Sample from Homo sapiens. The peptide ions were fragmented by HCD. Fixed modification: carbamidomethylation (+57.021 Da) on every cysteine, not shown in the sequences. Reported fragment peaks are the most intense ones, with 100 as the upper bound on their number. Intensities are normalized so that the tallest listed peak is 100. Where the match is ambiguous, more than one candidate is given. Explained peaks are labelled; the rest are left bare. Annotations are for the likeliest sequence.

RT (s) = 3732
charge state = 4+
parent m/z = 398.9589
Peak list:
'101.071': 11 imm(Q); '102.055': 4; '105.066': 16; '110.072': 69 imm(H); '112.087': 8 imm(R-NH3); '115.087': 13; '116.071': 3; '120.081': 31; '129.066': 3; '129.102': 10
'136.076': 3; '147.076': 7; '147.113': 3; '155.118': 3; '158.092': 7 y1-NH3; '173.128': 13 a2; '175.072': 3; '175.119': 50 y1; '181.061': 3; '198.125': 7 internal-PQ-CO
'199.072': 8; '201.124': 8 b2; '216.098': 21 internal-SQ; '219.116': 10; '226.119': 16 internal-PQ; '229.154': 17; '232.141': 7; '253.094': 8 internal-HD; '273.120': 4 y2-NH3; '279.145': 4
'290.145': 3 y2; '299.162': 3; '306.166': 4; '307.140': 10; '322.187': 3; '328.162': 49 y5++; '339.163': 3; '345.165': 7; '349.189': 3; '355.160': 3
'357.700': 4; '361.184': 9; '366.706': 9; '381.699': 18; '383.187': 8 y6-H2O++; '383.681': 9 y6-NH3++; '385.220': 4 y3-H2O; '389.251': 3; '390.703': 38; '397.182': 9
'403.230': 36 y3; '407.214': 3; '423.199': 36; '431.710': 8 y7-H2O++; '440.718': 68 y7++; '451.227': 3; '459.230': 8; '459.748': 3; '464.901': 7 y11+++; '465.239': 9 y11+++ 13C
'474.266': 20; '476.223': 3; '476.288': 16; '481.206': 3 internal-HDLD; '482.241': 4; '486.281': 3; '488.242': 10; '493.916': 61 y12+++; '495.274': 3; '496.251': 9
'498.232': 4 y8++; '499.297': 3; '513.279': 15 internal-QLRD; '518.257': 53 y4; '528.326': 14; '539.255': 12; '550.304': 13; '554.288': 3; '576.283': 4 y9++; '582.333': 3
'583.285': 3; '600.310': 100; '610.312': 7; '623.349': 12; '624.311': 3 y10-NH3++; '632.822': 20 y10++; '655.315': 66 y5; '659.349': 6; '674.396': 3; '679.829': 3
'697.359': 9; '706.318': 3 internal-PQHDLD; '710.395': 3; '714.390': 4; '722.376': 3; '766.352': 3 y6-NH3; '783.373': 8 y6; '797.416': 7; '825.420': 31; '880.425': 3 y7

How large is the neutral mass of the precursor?
1591.806 Da, from (m/z − 1.00728) × 4.

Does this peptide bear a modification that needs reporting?
Nope.

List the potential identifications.
* LSQLRDPQHDLDR - firm, 99%

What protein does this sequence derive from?
Putative cytochrome b-c1 complex subunit Rieske-like protein 1 (UQCRFS1P1, P0C7P4), residues 201 to 213 (not unique: other genes encoding it, 1).

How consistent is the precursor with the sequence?
m/z calculated: 398.9589. Resulting error: -0.1 ppm.